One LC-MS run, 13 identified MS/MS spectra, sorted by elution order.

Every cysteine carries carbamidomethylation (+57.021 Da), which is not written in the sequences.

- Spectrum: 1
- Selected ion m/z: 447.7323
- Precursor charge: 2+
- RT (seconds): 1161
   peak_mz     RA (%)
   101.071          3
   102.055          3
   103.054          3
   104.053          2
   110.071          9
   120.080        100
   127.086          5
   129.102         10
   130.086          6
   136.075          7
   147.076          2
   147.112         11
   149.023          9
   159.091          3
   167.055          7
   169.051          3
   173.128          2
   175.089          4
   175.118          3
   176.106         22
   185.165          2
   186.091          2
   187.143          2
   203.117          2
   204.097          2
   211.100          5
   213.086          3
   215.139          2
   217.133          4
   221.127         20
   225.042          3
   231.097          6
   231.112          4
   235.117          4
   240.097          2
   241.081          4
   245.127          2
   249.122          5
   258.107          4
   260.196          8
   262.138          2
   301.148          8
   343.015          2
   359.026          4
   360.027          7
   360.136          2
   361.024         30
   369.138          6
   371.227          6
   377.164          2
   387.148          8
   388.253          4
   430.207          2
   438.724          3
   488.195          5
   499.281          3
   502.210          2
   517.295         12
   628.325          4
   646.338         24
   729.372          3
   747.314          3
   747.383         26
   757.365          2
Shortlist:
* TFEEQLK | 95%
Elemental formula: C40H63N9O14
Error: +0.7 ppm
Fragment assignments: {"101.071": "imm. Q", "102.055": "imm. E", "120.080": "imm. F", "129.102": "y1-H2O", "130.086": "y1-NH3", "147.112": "y1", "221.127": "a2", "231.112": "b2-H2O", "240.097": "internal-EQ-H2O", "249.122": "b2", "258.107": "internal-EQ", "260.196": "y2", "369.138": "internal-EEQ-H2O", "371.227": "y3-NH3", "387.148": "internal-EEQ", "388.253": "y3", "438.724": "parent-H2O 2+", "499.281": "y4-H2O", "517.295": "y4", "628.325": "y5-H2O", "646.338": "y5"}

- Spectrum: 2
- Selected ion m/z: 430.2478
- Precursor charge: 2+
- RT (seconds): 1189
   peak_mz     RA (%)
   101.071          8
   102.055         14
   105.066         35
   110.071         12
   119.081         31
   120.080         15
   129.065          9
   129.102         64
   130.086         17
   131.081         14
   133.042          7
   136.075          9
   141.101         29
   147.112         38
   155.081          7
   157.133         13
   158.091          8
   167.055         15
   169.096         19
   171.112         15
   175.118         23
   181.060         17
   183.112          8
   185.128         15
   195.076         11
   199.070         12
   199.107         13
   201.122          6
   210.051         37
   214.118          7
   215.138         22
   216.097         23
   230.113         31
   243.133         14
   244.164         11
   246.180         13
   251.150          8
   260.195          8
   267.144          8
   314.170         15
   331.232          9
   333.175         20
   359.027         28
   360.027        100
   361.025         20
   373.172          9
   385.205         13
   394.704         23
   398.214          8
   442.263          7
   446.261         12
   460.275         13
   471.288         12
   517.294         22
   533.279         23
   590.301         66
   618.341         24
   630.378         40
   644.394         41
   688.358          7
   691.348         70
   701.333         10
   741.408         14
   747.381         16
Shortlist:
* TQLALGEK | 98%
Elemental formula: C37H66N10O13
Error: -0.0 ppm
Fragment assignments: {"101.071": "imm. Q", "102.055": "imm. E", "129.102": "y1-H2O", "130.086": "y1-NH3", "147.112": "y1", "230.113": "b2", "333.175": "y3", "446.261": "y4", "517.294": "y5", "630.378": "y6", "741.408": "y7-NH3"}

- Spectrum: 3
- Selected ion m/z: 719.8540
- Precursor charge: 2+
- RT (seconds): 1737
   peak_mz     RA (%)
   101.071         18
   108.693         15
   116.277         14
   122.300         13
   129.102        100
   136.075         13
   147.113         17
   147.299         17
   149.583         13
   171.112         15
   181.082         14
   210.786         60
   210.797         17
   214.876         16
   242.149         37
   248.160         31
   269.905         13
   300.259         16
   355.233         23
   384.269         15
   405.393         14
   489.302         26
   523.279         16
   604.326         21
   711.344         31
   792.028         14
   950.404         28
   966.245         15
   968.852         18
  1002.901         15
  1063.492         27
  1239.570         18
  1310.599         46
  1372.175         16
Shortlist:
* KAEDDLYDLQTK | 99%
Elemental formula: C62H99N15O24
Error: -3.7 ppm
Fragment assignments: {"101.071": "imm. Q", "129.102": "y1-H2O", "136.075": "imm. Y", "147.113": "y1", "248.160": "y2", "489.302": "y4", "604.326": "y5", "711.344": "parent-NH3 2+", "950.404": "b8", "1063.492": "b9", "1239.570": "y10", "1310.599": "y11"}

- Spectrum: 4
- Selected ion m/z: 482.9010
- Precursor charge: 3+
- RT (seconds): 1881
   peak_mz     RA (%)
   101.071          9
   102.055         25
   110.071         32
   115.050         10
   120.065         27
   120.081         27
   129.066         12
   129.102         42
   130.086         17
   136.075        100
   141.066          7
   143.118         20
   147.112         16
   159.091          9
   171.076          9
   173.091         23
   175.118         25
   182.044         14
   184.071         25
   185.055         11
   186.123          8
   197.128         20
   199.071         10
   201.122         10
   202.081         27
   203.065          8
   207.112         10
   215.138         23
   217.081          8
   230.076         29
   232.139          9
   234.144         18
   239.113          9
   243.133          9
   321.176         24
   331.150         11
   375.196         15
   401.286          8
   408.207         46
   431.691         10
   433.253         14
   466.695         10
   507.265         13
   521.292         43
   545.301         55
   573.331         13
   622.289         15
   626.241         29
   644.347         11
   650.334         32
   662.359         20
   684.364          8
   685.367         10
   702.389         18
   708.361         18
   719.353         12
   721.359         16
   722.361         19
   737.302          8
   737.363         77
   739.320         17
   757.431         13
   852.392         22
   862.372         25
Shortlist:
* HTEEELYGIAER | 98%
Elemental formula: C62H95N17O23
Error: +1.7 ppm
Fragment assignments: {"102.055": "imm. E", "110.071": "imm. H", "136.075": "imm. Y", "175.118": "y1", "239.113": "b2", "375.196": "y3", "545.301": "y5", "626.241": "b5", "708.361": "y6", "739.320": "b6"}

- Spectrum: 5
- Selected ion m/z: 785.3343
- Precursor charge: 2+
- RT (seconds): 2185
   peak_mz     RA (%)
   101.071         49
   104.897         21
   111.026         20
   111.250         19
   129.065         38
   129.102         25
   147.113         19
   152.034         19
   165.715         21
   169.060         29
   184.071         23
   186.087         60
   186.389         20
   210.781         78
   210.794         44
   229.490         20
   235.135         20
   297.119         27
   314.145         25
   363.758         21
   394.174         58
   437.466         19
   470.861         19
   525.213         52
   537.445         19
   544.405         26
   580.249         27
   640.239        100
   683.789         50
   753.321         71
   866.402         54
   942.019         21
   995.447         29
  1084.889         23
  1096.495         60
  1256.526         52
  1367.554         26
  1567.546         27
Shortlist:
* GQQCTELIDMCSK | 90%
Elemental formula: C61H104N18O24S3
Error: -5.9 ppm
Fragment assignments: {"101.071": "imm. Q", "129.102": "y1-H2O", "147.113": "y1", "169.060": "b2-NH3", "186.087": "b2", "297.119": "b3-NH3", "314.145": "b3", "394.174": "y3", "525.213": "y4", "640.239": "y5", "683.789": "y11-H2O 2+", "753.321": "y6", "866.402": "y7", "995.447": "y8", "1096.495": "y9", "1256.526": "y10", "1367.554": "y11-NH3"}

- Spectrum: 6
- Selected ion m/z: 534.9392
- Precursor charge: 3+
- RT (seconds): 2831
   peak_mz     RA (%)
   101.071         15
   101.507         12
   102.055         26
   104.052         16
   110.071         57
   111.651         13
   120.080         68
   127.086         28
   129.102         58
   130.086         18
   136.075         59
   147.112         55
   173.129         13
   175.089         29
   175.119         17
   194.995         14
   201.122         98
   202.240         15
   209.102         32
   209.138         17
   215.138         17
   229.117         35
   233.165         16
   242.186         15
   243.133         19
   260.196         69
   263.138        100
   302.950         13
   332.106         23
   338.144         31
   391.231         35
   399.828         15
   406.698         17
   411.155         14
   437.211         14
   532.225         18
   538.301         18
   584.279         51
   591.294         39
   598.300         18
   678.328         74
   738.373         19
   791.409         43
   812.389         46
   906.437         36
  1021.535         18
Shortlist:
* VEAHFIDLSSEDLK | 99%
Elemental formula: C71H111N17O25
Error: +1.3 ppm
Fragment assignments: {"102.055": "imm. E", "110.071": "imm. H", "120.080": "imm. F", "129.102": "y1-H2O", "130.086": "y1-NH3", "147.112": "y1", "201.122": "a2", "209.102": "internal-AH", "229.117": "b2", "242.186": "y2-H2O", "260.196": "y2", "332.106": "internal-SED", "338.144": "internal-EAH", "406.698": "b7 2+", "437.211": "b4", "584.279": "b5", "591.294": "y5", "678.328": "y6", "791.409": "y7", "812.389": "b7", "906.437": "y8"}

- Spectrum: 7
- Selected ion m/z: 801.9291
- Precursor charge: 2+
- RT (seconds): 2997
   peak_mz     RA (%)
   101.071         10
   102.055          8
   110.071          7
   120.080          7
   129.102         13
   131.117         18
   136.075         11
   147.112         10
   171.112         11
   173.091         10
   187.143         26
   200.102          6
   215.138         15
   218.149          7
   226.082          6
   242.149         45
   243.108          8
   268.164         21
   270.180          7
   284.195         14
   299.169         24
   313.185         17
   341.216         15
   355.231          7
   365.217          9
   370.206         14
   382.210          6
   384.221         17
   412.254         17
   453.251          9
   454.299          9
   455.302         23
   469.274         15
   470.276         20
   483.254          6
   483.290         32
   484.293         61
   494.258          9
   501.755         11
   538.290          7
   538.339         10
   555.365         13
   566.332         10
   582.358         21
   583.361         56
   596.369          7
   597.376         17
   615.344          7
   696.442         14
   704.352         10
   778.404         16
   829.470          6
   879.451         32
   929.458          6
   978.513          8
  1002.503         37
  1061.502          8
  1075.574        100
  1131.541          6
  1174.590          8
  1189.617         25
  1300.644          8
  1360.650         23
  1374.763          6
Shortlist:
* ATIQNPVTGNLEFAK | 99%
Elemental formula: C71H115N19O23
Error: +1.5 ppm
Fragment assignments: {"101.071": "imm. Q", "102.055": "imm. E", "120.080": "imm. F", "129.102": "y1-H2O", "147.112": "y1", "173.091": "b2", "218.149": "y2", "268.164": "b3-H2O", "365.217": "y3", "494.258": "y4", "538.290": "y10 2+", "704.352": "y6-NH3", "778.404": "y7", "879.451": "y8", "978.513": "y9", "1075.574": "y10", "1189.617": "y11", "1300.644": "y12-NH3"}

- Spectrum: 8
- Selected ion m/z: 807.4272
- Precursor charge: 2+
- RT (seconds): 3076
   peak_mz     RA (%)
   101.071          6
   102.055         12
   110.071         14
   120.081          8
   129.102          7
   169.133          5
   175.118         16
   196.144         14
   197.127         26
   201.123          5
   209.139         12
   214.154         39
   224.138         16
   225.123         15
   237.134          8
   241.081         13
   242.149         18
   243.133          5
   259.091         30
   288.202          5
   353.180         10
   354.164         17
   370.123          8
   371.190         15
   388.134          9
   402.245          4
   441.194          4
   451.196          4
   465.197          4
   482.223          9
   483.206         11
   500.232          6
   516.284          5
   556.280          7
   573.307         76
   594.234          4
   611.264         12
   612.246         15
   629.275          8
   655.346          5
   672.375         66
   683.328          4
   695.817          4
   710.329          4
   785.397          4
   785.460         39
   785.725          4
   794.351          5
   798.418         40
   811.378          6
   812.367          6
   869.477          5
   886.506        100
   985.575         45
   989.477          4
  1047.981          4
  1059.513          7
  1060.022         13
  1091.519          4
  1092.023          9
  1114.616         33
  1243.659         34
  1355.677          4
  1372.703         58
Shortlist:
* QLEEEVTLVGNNLR | 99%
Elemental formula: C68H116N20O25
Error: -1.4 ppm
Fragment assignments: {"101.071": "a1", "102.055": "imm. E", "175.118": "y1", "201.123": "internal-VT", "214.154": "a2", "224.138": "b2-H2O", "225.123": "b2-NH3", "241.081": "internal-EE-H2O", "242.149": "b2", "243.133": "internal-LE", "259.091": "internal-EE", "288.202": "y2", "353.180": "b3-H2O", "354.164": "b3-NH3", "370.123": "internal-EEE-H2O", "371.190": "b3", "388.134": "internal-EEE", "402.245": "y3", "482.223": "b4-H2O", "483.206": "b4-NH3", "500.232": "b4", "516.284": "y4", "556.280": "y5-NH3", "573.307": "y5", "611.264": "b5-H2O", "612.246": "b5-NH3", "629.275": "b5", "655.346": "y6-NH3", "672.375": "y6", "710.329": "b6-H2O", "785.460": "y7", "798.418": "parent-H2O 2+", "811.378": "b7-H2O", "812.367": "b7-NH3", "869.477": "y8-NH3", "886.506": "y8", "985.575": "y9", "1114.616": "y10", "1243.659": "y11", "1355.677": "y12-NH3", "1372.703": "y12"}

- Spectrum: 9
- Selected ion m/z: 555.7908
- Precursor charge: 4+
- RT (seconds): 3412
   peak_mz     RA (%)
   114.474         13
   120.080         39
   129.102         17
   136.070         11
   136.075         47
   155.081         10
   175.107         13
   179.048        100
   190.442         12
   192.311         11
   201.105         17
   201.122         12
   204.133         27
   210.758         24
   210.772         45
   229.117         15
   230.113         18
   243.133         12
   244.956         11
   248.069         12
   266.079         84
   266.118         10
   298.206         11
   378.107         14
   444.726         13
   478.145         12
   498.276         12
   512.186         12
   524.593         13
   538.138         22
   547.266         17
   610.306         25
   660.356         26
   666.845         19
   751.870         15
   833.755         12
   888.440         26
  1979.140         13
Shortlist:
* KKQEGLSPMGYLPMLEVDGK | 90%
Elemental formula: C98H162N24O30S2
Error: +0.5 ppm
Fragment assignments: {"129.102": "b2 2+", "136.075": "imm. Y", "201.105": "y4-NH3 2+", "204.133": "y2", "444.726": "y8 2+", "547.266": "y5", "610.306": "b11 2+", "660.356": "y6", "666.845": "b12 2+", "888.440": "y8"}

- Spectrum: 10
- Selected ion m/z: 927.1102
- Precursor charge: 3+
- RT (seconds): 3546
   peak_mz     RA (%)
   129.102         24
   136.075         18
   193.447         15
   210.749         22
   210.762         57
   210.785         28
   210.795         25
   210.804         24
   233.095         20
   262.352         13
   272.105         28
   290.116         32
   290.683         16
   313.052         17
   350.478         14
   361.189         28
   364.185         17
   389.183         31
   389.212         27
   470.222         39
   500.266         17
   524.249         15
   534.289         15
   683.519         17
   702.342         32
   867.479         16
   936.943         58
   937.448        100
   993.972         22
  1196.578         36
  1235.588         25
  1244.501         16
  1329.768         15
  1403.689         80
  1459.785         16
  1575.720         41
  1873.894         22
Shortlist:
* MTGVYLQNPSLGDPASMEEELKGNAK | 90%
Elemental formula: C118H191N31O42S2
Error: -4.2 ppm
Fragment assignments: {"129.102": "y1-H2O", "136.075": "imm. Y", "233.095": "b2", "272.105": "b3-H2O", "290.116": "b3", "361.189": "a4", "389.183": "b4", "389.212": "y4", "470.222": "internal-PSLGD", "500.266": "internal-EELK", "702.342": "y13 2+", "936.943": "y18 2+", "937.448": "y18 2+ 13C", "993.972": "y19 2+", "1235.588": "y11", "1403.689": "y13", "1575.720": "y15"}

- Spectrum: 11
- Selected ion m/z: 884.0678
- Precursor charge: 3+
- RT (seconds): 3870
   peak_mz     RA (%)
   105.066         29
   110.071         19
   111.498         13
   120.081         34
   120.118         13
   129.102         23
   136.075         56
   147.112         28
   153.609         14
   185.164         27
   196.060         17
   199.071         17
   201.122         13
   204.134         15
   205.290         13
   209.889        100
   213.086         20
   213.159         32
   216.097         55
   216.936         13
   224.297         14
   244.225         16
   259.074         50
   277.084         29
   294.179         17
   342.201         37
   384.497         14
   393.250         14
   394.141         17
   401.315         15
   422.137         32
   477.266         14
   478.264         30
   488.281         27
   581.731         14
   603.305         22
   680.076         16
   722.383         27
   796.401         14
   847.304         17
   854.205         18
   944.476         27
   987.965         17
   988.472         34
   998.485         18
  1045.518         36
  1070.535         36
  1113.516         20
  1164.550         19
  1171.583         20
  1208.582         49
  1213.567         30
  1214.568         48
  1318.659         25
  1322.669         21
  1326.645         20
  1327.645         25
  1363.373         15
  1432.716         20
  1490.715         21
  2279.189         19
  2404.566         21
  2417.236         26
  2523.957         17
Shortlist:
* SQSEEDPGEMELFTPNHPFPFSK | 90%
Elemental formula: C118H168N28O40S
Error: +4.6 ppm
Fragment assignments: {"110.071": "imm. H", "120.081": "imm. F", "129.102": "y1-H2O", "147.112": "y1", "199.071": "b2-NH3", "216.097": "b2", "478.264": "y4", "722.383": "y6", "987.965": "y17 2+", "988.472": "y17 2+ 13C", "1070.535": "y9", "1171.583": "y10", "1318.659": "y11"}

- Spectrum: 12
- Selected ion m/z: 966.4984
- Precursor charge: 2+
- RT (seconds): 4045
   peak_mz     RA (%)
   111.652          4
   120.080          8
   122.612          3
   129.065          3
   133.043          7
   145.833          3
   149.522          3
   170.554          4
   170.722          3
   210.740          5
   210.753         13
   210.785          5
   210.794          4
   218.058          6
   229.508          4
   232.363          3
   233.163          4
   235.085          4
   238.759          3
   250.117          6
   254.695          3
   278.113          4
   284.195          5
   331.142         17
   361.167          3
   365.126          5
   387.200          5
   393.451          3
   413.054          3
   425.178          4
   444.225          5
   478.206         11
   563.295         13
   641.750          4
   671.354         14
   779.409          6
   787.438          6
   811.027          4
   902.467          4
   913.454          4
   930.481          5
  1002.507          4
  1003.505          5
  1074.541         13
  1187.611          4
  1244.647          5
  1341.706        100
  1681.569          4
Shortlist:
* LFCGLPGLATDVQTVANR | 90%
Elemental formula: C84H138N24O26S
Error: -5.8 ppm
Fragment assignments: {"120.080": "imm. F", "133.043": "imm. C(cam)", "218.058": "internal-CG", "233.163": "a2", "331.142": "internal-CGL", "365.126": "internal-FCG", "478.206": "b4", "671.354": "y13 2+", "787.438": "y7", "902.467": "y8", "1003.505": "y9", "1074.541": "y10", "1187.611": "y11", "1244.647": "b12", "1341.706": "y13"}

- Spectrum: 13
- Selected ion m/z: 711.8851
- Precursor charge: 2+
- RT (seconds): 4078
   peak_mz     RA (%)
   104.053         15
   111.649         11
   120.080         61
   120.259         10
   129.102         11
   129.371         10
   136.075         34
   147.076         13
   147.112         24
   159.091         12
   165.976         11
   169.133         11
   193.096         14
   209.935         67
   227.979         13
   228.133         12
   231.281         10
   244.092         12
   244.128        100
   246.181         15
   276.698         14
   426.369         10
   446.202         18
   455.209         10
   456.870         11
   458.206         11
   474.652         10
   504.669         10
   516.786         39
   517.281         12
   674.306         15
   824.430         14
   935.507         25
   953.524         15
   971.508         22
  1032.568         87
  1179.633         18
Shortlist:
* SGVFPSNFVELVK | 90%
Elemental formula: C67H103N15O19
Error: +0.1 ppm
Fragment assignments: {"120.080": "imm. F", "129.102": "y1-H2O", "147.112": "y1", "244.128": "b3", "246.181": "y2", "446.202": "internal-FPSN", "516.786": "y9 2+", "674.306": "internal-PSNFVE", "935.507": "y8", "1032.568": "y9", "1179.633": "y10"}

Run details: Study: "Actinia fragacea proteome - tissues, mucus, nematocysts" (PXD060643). The sample under study is from Actinia fragacea. Sample conditions: extract: SDT buffer protein extract, trypsin digest. Proteins were digested with trypsin. Measured on Q Exactive HF.